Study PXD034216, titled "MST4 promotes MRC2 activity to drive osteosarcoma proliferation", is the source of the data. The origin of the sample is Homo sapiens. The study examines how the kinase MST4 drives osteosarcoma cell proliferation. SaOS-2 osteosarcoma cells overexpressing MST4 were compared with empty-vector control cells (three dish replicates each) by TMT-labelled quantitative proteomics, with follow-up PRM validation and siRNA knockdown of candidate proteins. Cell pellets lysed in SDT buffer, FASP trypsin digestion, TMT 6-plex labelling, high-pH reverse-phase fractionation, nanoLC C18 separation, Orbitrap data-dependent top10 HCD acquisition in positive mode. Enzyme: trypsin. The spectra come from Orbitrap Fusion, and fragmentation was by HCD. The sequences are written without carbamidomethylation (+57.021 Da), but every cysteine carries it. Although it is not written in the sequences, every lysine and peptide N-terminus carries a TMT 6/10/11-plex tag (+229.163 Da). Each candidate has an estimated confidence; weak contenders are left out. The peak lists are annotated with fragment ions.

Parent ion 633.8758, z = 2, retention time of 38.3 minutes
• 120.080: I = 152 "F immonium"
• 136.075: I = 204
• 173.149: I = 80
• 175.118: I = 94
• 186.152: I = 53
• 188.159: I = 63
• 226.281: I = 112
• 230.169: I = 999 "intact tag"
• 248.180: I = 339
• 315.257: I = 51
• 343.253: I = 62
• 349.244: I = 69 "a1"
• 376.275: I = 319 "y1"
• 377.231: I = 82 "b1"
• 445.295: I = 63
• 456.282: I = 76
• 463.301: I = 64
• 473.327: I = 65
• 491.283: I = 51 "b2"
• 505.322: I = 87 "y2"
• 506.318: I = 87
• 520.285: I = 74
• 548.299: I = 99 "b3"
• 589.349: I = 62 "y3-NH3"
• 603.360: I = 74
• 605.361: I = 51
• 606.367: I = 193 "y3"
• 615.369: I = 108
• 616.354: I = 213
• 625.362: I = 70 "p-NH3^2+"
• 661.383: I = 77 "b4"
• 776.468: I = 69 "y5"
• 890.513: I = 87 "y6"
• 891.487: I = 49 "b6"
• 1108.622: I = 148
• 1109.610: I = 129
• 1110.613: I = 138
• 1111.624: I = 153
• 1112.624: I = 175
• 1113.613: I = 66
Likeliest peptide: FNGITEK
Confidence: 99%
Modified residues: only the fixed ones | Chemical formula: C52[13C]8H97N11[15N]2O16 | Mass error: -1.2 ppm | Matched intensity: 47% | Bonds covered: 6 of 6 | Protein's organism: Homo sapiens | Neutral mass: 1265.737 Da